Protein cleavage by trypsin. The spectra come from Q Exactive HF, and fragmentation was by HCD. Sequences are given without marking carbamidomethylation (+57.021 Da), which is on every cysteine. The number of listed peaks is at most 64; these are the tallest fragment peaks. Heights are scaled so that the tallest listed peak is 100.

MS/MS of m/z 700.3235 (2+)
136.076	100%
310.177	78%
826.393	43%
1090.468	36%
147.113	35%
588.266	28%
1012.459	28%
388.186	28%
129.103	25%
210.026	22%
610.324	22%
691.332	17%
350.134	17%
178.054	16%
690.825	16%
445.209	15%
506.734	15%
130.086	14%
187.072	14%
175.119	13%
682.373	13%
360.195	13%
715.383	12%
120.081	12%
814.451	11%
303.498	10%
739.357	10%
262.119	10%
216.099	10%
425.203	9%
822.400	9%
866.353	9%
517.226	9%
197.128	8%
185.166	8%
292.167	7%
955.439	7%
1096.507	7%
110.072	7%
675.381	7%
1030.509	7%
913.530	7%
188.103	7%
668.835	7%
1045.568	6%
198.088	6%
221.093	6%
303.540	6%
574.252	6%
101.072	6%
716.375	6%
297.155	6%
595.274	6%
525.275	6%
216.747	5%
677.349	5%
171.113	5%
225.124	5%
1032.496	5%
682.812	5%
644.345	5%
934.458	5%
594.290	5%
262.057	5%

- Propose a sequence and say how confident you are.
  [Gln->pyro-Glu]-QLYGESEGKDYK
Probability: 99%

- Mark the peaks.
  imm. Q 101.072; y1-18 129.103; y1-17 130.086; imm. Y 136.076; y1 147.113; internal GE 187.072; a2 197.128; internal YG 221.093; b2 225.124; y2-18 292.167; y2 310.177; internal YGE 350.134; a3 360.195; b3 388.186; y3 425.203; b4 445.209; y9^2+ 506.734; b5 574.252; y10^2+ 588.266; y5 610.324; y6 739.357; y7 826.393; y8 955.439; y9 1012.459; b10 1090.468

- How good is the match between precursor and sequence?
  Taking 700.3224 as the calculated m/z, the error equals +1.5 ppm.

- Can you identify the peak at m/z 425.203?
  m/z 425.203 is due to y3, that is, the last 3 residues (DYK), charge 1+.